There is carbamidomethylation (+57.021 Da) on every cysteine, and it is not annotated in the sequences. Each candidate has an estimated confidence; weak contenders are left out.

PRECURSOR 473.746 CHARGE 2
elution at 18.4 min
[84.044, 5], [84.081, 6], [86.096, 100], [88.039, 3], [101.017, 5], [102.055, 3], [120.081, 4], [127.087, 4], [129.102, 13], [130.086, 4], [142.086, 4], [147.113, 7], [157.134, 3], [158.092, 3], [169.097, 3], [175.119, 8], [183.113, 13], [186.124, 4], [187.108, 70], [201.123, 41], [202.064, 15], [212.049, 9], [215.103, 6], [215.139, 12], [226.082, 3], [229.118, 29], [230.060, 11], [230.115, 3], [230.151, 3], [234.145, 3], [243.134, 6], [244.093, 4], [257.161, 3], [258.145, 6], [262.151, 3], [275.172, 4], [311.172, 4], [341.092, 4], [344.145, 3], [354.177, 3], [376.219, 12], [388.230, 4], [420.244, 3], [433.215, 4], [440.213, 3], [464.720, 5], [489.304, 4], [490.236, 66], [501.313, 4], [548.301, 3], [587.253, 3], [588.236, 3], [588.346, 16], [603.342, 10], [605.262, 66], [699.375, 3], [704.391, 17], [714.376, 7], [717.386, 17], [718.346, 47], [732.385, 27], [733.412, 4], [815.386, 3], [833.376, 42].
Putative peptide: DVENITQK 99%
Modifications: none
Calculated monoisotopic mass: 945.4767 Da
Explained intensity: 36%
Bond coverage: 6 of 7
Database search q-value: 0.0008
Precursor neutral mass: 945.477 Da
Interpreted peaks: imm E-H2O = 84.04, imm K-NH3 = 84.08, imm L/I = 86.10, a1 = 88.04, imm E = 102.06, y1-H2O = 129.10, y1-NH3 = 130.09, y1 = 147.11, a2 = 187.11, b2 = 215.10, y2-H2O = 257.16, y2-NH3 = 258.15, y2 = 275.17, b3 = 344.15, y3 = 376.22, y4 = 489.30, y5 = 603.34, y6-H2O = 714.38, y6 = 732.39

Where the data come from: Sample origin: Lathyrus oleraceus. Sample conditions: material: chloroplast membrane fraction; extract: sucrose gradient membrane fraction, in-gel tryptic digest. Protein digestion was performed with trypsin. These spectra were measured on Orbitrap Eclipse.